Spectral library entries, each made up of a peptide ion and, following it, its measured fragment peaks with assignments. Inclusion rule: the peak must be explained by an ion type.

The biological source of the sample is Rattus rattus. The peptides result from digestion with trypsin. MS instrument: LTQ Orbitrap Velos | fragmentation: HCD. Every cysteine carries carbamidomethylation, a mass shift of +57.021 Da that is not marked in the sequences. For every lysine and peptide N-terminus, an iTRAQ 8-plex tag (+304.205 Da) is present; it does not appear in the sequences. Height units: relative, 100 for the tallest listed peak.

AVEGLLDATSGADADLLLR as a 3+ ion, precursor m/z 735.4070
159.077 : 6 internal-EG-CO,
175.119 : 27 y1+,
187.071 : 8 internal-EG,
229.118 : 14 internal-VE,
288.203 : 10 y2+,
300.155 : 8 internal-EGL,
302.099 : 5 internal-DAD,
305.209 : 4 tag ion,
342.203 : 5 y6-NH3++,
376.247 : 42 b1+,
399.225 : 6 y7-H2O++,
401.287 : 9 y3+,
447.320 : 5 a2+,
475.315 : 33 b2+,
514.371 : 44 y4+,
604.358 : 28 b3+,
629.399 : 12 y5+,
661.379 : 100 b4+,
700.435 : 34 y6+,
746.470 : 18 a5+,
774.462 : 88 b5+,
815.462 : 28 y7+,
886.497 : 14 y8+,
887.540 : 17 b6+,
943.521 : 41 y9+,
1002.574 : 28 b7+,
1030.554 : 28 y10+,
1073.611 : 10 b8+,
1131.601 : 10 y11+
Assignment confidence: 99%

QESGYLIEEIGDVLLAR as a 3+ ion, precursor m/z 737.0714
102.055 : 13 imm. E,
136.076 : 54 imm. Y,
158.092 : 9 y1-NH3+,
175.119 : 42 y1+,
199.180 : 11 internal-LI-CO,
213.160 : 7 internal-VL,
215.139 : 13 internal-IE-CO,
227.175 : 8 internal-LI,
229.130 : 12 y2-NH3+,
231.098 : 7 internal-EE-CO,
241.082 : 13 internal-EE-H2O,
243.134 : 16 internal-IE,
246.156 : 17 y2+,
259.092 : 17 internal-EE,
272.124 : 21 internal-GDV,
286.140 : 13 internal-IGD,
342.214 : 10 y3-NH3+,
359.240 : 16 y3+,
385.208 : 14 internal-IGDV,
433.268 : 39 b1+,
472.324 : 17 y4+,
562.310 : 23 b2+,
571.392 : 59 y5+,
649.342 : 14 b3+,
686.419 : 15 y6+,
688.354 : 11 b4-H2O+,
706.364 : 72 b4+,
743.440 : 60 y7+,
841.432 : 46 a5+,
856.525 : 23 y8+,
869.427 : 100 b5+,
954.518 : 10 a6+,
982.511 : 58 b6+,
985.567 : 13 y9+,
1095.597 : 7 b7+,
1114.610 : 12 y10+
Assignment confidence: 99%

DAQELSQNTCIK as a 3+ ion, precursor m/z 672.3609
101.071 : 14 imm. Q,
102.055 : 17 imm. E,
133.043 : 10 imm. C(cam),
198.088 : 7 internal-SQ-H2O,
216.098 : 23 internal-SQ,
305.209 : 10 tag ion,
420.236 : 92 b1+,
451.315 : 79 y1+,
463.277 : 8 a2+,
491.273 : 48 b2+,
564.399 : 25 y2+,
591.338 : 11 a3+,
619.332 : 76 b3+,
720.380 : 24 a4+,
724.430 : 12 y3+,
748.375 : 100 b4+,
833.458 : 8 a5+,
861.457 : 20 b5+,
930.480 : 12 b6-H2O+
Assignment confidence: 99%